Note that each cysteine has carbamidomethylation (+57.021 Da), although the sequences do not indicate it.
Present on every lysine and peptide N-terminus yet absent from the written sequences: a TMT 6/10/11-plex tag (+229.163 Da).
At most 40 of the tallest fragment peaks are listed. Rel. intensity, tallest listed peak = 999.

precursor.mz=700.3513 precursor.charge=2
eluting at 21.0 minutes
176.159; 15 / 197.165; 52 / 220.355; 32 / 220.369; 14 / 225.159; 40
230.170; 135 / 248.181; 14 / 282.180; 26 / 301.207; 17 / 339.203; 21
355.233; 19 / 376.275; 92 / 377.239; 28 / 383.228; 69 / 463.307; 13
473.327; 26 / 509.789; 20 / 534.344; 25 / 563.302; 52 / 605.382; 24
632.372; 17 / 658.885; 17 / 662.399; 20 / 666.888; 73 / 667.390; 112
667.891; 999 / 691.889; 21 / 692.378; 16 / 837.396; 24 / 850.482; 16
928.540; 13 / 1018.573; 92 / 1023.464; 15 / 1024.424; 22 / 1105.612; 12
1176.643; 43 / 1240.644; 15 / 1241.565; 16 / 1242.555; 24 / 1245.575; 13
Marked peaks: 376.28 y1; 837.40 y5; 1023.46 y7; 377.24 b1; 563.30 b3; 1024.42 b7; 230.17 tag ion
Candidate: FADCGEDK, probability 0.90
Mods: only the fixed ones
Elemental formula: C54[13C]8H96N12[15N]2O20S
Error: +1.8 ppm
Bonds covered: 3 of 7
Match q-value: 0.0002
Source protein: Heterodisulfide reductase subunit E (DQK91_00245, A0A6P1ZPE2)
Protein's organism: Oceanidesulfovibrio marinus
Measured neutral mass: 1398.688 Da
Stretches of unproven order: A2-D3, C4-D7

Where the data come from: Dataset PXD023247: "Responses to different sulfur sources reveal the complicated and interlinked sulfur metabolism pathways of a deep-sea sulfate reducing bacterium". The sample derives from Oceanidesulfovibrio marinus. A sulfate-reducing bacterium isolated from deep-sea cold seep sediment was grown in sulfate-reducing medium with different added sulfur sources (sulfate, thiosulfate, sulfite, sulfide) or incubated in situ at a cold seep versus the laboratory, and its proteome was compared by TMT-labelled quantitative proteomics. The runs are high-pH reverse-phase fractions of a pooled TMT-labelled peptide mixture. Proteins were subjected to digestion with trypsin. The peptide ions were fragmented by HCD; the mass spectrometer was Q Exactive Plus.